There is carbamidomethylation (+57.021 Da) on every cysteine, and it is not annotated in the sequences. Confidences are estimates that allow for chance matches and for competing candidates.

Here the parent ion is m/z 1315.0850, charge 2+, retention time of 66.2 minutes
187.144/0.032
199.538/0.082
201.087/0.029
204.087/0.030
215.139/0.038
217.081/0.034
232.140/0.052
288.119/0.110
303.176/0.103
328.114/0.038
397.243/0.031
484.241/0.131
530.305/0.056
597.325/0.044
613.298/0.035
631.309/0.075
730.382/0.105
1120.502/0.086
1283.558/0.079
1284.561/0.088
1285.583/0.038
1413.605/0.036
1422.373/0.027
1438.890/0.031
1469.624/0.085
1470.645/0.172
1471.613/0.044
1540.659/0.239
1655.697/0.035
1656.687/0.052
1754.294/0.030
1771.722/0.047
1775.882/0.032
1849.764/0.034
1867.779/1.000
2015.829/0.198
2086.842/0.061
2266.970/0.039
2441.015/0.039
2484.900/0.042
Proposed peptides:
- LTLSEAFPDDAGEYTCEAENIAGR [90%]
Share of listed intensity explained: 67%; Cleavages seen: 11 of 23; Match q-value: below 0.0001; Observed mass: 2628.155 Da; Order not fixed by the main ion series: L1-T2, L3-F7, P8-D9, G12-E13, T15-E17, A18-E19, N20-I21, G23-R24
Annotation:
187.144/0.032 = a2+
199.538/0.082 = unassigned
201.087/0.029 = int EA
204.087/0.030 = unassigned
215.139/0.038 = b2+
217.081/0.034 = int SE
232.140/0.052 = y2+
288.119/0.110 = int SEA
303.176/0.103 = y3+
328.114/0.038 = int PDD
397.243/0.031 = b4-H2O+
484.241/0.131 = unassigned
530.305/0.056 = y5+
597.325/0.044 = b6-H2O+
613.298/0.035 = unassigned
631.309/0.075 = unassigned
730.382/0.105 = y7+
1120.502/0.086 = y10+
1283.558/0.079 = y11+
1284.561/0.088 = y11+ 13C
1285.583/0.038 = unassigned
1413.605/0.036 = unassigned
1422.373/0.027 = unassigned
1438.890/0.031 = unassigned
1469.624/0.085 = y13+
1470.645/0.172 = unassigned
1471.613/0.044 = unassigned
1540.659/0.239 = y14+
1655.697/0.035 = y15+
1656.687/0.052 = y15+ 13C
1754.294/0.030 = unassigned
1771.722/0.047 = unassigned
1775.882/0.032 = unassigned
1849.764/0.034 = y17-H2O+
1867.779/1.000 = y17+
2015.829/0.198 = unassigned
2086.842/0.061 = unassigned
2266.970/0.039 = unassigned
2441.015/0.039 = unassigned
2484.900/0.042 = unassigned

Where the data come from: The sample derives from Schistosoma mansoni. The sample: material: esophageal fragment; time: adult, 45 days after mouse infection. Digestion of the proteins employed trypsin.